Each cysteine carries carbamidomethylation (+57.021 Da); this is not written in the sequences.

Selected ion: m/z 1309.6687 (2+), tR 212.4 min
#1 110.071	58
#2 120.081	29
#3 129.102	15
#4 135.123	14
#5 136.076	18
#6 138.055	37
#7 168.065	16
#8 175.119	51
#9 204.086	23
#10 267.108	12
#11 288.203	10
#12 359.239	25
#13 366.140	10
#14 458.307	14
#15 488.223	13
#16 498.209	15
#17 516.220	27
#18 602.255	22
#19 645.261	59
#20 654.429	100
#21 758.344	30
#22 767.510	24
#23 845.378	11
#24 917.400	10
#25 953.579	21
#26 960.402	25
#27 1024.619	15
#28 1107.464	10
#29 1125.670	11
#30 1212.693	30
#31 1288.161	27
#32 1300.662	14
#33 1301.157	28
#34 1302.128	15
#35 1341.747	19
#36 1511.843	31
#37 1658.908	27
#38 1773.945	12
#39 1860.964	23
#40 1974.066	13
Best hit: (carb)-TFSHELSDFGLESTAGEIPVVAIR
Confidence: probable
Molecular formula: C116H180N30O39
Precursor error: +7.8 ppm
Matched intensity: 80%
Cleavages seen: 17 of 23
From protein: Protein disulfide-isomerase A3 (PDIA3, P30101)
Residues: 306-329
Neutral mass: 2617.323 Da
Assigned peaks:
y1	175.119
y2	288.203
y3	359.239
y4	458.307
y6	654.429
y7	767.510
y9	953.579
y10	1024.619
y11	1125.670
y12	1212.693
y13	1341.747
y15	1511.843
y16	1658.908
y17	1773.945
y18	1860.964
y19	1974.066
b4	516.220
b5	645.261
b6	758.344
b7	845.378
b8	960.402
b9	1107.464
b4-18	498.209
b17-18^2	917.400
a4	488.223
p-18^2	1300.662
p-17^2	1301.157
HE internal	267.108
H immonium	110.071
F immonium	120.081

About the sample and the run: This sample is of Homo sapiens origin. The enzyme used for digestion was trypsin. Peptide fragmentation: HCD.